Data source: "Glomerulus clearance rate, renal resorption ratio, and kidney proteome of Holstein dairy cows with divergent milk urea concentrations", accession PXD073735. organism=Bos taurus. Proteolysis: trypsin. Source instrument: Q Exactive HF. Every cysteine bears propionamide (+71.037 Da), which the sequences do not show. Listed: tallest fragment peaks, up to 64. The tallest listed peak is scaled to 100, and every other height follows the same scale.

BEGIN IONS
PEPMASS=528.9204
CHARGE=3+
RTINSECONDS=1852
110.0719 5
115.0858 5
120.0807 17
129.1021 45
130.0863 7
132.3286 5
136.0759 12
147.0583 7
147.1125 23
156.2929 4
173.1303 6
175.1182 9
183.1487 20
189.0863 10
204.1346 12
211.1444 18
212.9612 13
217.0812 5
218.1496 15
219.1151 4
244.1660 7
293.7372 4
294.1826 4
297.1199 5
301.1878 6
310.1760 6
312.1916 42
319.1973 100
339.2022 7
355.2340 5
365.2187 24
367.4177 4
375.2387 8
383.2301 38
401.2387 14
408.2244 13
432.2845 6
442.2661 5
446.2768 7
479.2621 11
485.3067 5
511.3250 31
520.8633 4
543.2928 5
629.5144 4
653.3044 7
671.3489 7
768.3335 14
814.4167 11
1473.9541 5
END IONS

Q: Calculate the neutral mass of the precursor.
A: 1583.739 Da, found by subtracting 1.00728 from the m/z and multiplying the difference by 3.

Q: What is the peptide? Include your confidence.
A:
1. KVFANQEDCAGFGK 99%

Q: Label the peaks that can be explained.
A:
  147.1125 y1
  204.1346 y2
  408.2244 y4
  479.2621 y5
  653.3044 y6
  768.3335 y7
  375.2387 b3
  446.2768 b4
  129.1021 y1-H2O
  130.0863 y1-NH3
  211.1444 b2-NH3
  543.2928 b5-NH3
  671.3489 b6-NH3
  120.0807 immonium F

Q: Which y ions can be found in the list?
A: y1, y2, y4, y5, y6 and y7.

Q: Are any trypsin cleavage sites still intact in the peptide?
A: 1, on the C-terminal side of K1.

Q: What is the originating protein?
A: Microsomal glutathione S-transferase 1 (MGST1, A8E4P1), residues 42 to 55.

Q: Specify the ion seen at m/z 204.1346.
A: m/z 204.1346 is due to y2, that is, the last 2 residues (GK), charge 1+.